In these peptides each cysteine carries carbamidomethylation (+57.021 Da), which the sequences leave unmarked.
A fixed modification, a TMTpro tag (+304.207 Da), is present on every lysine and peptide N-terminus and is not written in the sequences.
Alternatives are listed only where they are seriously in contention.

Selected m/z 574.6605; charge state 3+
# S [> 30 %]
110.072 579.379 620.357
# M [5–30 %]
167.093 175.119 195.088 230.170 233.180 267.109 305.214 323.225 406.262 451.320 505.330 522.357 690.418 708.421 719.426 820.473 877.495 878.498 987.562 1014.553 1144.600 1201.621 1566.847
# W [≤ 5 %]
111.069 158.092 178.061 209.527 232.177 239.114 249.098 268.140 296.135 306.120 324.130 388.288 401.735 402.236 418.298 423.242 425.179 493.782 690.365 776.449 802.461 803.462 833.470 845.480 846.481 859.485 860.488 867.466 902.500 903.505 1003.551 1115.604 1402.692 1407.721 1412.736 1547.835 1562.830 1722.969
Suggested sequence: TVDVTGHEGAK
Assignment confidence: 0.99
Other contenders: n/a
Modified residues: only the fixed ones | Calculated monoisotopic mass: 1720.9605 Da | Error: -0.5 ppm | Backbone bonds with an ion: 10 of 10 | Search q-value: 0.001 | Protein match: Neuroblast differentiation-associated protein AHNAK-like (LOC103049786, A0A9F3QUL8) | Residues: 161-171 | Protein's organism: Python bivittatus | Neutral mass: 1720.960 Da | Specificity: one end was not made by the enzyme | Order taken from the database: none
Explained peaks: 110.072: imm H | 167.093: int GH-CO | 195.088: int GH | 239.114: int HE-CO | 249.098: int HE-H2O | 267.109: int HE | 296.135: int TGH | 305.214: intact tag | 306.120: int GHE-H2O | 324.130: int GHE | 406.262: b1 | 423.242: y5(2+) | 425.179: int TGHE | 451.320: y1 | 505.330: b2 | 522.357: y2 | 579.379: y3 | 620.357: b3 | 708.421: y4 | 719.426: b4 | 802.461: b5-H2O | 820.473: b5 | 845.480: y5 | 846.481: y5+i | 859.485: b6-H2O | 877.495: b6 | 902.500: y6 | 1003.551: y7 | 1014.553: b7

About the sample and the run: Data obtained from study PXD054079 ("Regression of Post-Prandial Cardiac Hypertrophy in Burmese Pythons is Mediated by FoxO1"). Organism: Python bivittatus. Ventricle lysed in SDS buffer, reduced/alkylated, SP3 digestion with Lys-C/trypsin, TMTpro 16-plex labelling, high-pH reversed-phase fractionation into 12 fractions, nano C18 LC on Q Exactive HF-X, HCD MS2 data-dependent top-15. The sample: material: heart ventricle tissue; mixed: pooled feeding timepoints (TMT multiplex). Digestion of the proteins employed trypsin. The instrument was Q Exactive HF-X. These are deconvoluted peaks, so an ion of higher charge, the precursor included, can appear at its 1+ m/z.